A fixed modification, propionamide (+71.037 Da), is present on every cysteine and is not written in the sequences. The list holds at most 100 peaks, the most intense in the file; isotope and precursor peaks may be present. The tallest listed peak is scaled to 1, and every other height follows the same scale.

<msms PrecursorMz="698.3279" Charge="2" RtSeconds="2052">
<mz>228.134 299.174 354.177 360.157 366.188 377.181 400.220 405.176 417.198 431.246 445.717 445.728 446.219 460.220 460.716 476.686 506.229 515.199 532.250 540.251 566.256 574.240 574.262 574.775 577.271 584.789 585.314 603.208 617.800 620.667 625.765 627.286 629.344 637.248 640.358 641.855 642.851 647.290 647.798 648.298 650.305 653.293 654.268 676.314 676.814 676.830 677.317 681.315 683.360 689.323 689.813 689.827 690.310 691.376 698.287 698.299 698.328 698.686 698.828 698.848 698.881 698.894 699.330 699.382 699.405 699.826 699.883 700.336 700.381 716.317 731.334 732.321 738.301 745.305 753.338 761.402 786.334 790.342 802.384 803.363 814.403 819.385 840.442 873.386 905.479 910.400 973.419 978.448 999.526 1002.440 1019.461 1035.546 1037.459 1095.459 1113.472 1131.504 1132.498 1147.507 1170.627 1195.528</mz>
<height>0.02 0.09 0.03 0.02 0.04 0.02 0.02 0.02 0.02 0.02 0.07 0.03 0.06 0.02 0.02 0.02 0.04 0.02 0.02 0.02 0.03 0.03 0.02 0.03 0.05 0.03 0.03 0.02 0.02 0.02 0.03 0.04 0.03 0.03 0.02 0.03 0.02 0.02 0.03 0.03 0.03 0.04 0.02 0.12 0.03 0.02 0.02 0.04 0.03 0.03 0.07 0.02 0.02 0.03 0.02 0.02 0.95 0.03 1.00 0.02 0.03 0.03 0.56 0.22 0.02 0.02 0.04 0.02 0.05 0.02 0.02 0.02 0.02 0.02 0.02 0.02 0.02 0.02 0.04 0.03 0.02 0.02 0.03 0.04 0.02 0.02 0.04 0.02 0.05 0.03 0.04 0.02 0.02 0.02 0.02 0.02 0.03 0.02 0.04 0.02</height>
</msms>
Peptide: TFQEAANECRR
Confidence in the match: 0.99
Mass error: +3.7 ppm; Backbone bonds with an ion: 5 of 10; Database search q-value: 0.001; Source protein: Aggrecan core protein (ACAN, P16112); Organism: Homo sapiens
Annotated peaks: 360.157 (b3-NH3+), 377.181 (b3+), 405.176 (FQE internal), 445.717 (y7++), 446.219 (y7++ 13C), 506.229 (b4+), 574.240 (NECR internal), 574.262 (y9++), 577.271 (b5+), 647.798 (y10++), 648.298 (y10++ 13C), 689.323 (precursor-H2O++), 689.813 (precursor-NH3++), 689.827 (precursor-H2O++ 13C), 690.310 (precursor-NH3++ 13C), 731.334 (y5-NH3+), 745.305 (b7-NH3+), 819.385 (y6+), 873.386 (b8-H2O+), 1002.440 (y8-NH3+), 1019.461 (y8+), 1147.507 (y9+)

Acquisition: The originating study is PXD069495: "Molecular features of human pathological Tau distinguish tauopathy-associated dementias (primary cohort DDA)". Sample source (organism): Homo sapiens. Peptides were produced with trypsin as the protease. Instrument = timsTOF Pro.